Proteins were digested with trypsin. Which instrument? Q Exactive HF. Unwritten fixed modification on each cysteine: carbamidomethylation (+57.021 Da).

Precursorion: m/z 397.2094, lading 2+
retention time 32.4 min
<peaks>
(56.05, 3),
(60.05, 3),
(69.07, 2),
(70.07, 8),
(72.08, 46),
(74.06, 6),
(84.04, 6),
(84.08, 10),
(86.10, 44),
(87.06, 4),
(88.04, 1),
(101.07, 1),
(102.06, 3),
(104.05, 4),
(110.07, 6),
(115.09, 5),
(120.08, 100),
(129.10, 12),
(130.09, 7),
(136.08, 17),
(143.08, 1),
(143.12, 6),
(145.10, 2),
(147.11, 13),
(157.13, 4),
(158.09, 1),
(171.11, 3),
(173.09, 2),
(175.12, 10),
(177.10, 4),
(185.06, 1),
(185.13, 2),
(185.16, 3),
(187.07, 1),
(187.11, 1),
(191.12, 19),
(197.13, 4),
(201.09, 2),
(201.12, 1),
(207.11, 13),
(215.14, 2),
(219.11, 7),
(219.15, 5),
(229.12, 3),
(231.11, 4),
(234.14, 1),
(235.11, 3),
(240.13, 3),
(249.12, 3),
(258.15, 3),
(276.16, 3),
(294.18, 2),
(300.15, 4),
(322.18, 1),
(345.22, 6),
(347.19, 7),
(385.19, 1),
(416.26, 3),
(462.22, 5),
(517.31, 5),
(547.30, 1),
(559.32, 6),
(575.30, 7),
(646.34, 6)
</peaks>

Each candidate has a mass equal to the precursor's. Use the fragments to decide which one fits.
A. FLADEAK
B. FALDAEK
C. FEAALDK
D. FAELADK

The answer is B.

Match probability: 0.99
Peak labels: 120.08 (immonium F); 86.10 (immonium L/I); 191.12 (a2); 147.11 (y1); 129.10 (y1-H2O); 84.08 (immonium K-NH3); 219.11 (b2); 130.09 (y1-NH3); 347.19 (y3); 575.30 (y5); 646.34 (y6); 84.04 (immonium E-H2O); 462.22 (y4); 300.15 (int. ALD); 157.13 (int. AL-CO); 258.15 (y2-H2O); 102.06 (immonium E); 229.12 (int. LD); 276.16 (y2); 173.09 (int. AE-CO); 201.09 (int. AE); 185.13 (int. AL); 201.12 (int. LD-CO); 187.07 (int. DA); 88.04 (immonium D)